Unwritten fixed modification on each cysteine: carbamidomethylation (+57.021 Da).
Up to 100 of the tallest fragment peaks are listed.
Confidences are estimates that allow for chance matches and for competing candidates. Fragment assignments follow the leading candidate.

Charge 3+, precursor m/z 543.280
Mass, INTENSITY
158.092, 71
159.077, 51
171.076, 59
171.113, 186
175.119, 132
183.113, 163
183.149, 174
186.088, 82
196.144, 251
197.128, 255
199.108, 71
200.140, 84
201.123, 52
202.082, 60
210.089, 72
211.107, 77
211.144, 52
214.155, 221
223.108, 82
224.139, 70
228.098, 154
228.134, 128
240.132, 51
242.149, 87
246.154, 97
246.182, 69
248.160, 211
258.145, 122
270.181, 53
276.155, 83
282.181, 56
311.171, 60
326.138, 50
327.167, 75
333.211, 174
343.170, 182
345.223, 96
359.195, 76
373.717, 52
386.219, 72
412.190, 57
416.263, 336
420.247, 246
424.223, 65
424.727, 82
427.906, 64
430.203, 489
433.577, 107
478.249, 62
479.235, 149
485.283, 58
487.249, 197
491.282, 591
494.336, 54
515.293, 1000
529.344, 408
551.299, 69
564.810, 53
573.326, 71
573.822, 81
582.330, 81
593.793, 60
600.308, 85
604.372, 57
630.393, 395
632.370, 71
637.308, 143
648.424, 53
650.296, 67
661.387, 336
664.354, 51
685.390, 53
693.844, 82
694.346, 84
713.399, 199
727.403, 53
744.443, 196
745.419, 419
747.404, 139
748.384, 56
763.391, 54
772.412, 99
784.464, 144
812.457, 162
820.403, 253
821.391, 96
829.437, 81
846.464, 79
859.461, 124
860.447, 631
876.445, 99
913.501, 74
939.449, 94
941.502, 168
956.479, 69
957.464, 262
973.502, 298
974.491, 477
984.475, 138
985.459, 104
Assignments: y2 = 248.160 | y6 = 650.296 | y7 = 763.391 | y8 = 820.403 | y9 = 957.464 | y9^2+ = 479.235 | y11^2+ = 593.793 | y12^2+ = 637.308 | y13^2+ = 693.844 | b2 = 242.149 | y3-18 = 359.195 | y9-18 = 939.449 | b2-18 = 224.139 | b8-18^2+ = 424.223 | a2 = 214.155 | y13^2+ iso1 = 694.346
Peptide call: QILSTQHGLSADETK (0.90)
PTMs: none | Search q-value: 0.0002 | Protein's organism: Cupriavidus metallidurans | Stretches of unproven order: Q1-I2, T5-Q6, S10-E13, T14-K15

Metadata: Sampled organism(s): Cupriavidus metallidurans CH34. The protease used was trypsin. Which instrument and fragmentation? Orbitrap Exploris 480 and HCD.